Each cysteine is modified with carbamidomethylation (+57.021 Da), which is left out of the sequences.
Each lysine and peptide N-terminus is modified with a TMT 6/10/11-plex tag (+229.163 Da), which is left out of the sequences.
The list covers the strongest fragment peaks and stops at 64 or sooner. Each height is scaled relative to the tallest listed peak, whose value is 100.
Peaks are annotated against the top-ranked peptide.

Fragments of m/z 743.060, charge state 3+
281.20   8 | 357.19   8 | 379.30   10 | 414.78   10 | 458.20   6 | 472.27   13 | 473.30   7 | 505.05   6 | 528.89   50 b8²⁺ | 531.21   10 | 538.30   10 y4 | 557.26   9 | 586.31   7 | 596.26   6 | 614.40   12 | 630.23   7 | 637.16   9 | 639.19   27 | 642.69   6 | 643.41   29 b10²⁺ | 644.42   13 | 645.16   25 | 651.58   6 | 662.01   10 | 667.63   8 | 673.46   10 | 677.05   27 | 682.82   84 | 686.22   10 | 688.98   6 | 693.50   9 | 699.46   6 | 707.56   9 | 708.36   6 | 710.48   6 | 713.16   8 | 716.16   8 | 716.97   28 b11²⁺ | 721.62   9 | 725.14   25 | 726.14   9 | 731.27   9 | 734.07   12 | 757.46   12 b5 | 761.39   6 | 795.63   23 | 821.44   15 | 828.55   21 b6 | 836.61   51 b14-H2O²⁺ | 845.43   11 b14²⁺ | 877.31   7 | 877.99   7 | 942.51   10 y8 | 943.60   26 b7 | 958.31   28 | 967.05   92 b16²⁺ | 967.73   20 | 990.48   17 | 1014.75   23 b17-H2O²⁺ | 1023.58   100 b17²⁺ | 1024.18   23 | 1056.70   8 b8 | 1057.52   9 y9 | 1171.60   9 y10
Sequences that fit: {"TTVLLADINDFGTVNEIY": "90%"}
Modified residues: only the fixed ones
Share of listed intensity explained: 44%
Bonds covered: 10 of 17
Precursor neutral mass: 2226.158 Da
Specificity: one end was not made by the enzyme

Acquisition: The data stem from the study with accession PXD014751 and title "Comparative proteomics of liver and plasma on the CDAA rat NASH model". The material is from Rattus norvegicus. Digestion was done with trypsin. How were the spectra acquired? On Orbitrap Fusion Lumos, using CID. The fragment scans are low resolution (about ±0.5 m/z).